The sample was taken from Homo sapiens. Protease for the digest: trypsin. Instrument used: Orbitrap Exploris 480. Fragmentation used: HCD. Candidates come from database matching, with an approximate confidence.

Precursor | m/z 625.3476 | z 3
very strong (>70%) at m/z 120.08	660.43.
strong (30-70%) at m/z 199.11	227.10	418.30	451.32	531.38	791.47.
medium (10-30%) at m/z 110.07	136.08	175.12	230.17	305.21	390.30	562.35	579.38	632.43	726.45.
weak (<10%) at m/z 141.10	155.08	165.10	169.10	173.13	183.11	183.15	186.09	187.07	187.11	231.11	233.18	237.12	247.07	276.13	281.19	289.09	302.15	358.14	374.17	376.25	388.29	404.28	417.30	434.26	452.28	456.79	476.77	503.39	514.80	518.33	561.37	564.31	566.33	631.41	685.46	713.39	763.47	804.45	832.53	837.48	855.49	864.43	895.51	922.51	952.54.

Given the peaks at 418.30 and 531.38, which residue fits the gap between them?
Gap 113.08: leucine or isoleucine (L/I), residue mass 113.08.

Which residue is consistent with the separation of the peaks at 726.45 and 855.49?
The two peaks differ by 129.04; this matches glutamate (E), residue mass 129.04.

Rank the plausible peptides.
1. [TMTpro]-IIEMMPEFQK[TMTpro] (confidence 0.99)

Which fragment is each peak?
{"660.43": "b3", "120.08": "imm. F", "418.30": "b1", "791.47": "b4", "451.32": "y1", "531.38": "b2", "227.10": "internal PE", "199.11": "internal PE-CO", "305.21": "cleaved tag", "390.30": "a1", "579.38": "y2", "726.45": "y3", "562.35": "y2-NH3", "632.43": "a3", "763.47": "a4", "922.51": "b5", "952.54": "y5", "855.49": "y4", "837.48": "y4-H2O", "374.17": "internal IEM", "561.37": "y2-H2O", "276.13": "internal FQ", "358.14": "internal MPE", "503.39": "a2", "476.77": "y5++"}

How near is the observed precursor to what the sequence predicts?
Theoretical m/z 625.3519; mass error -6.9 ppm.

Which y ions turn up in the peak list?
y1, y2, y3, y4 and y5.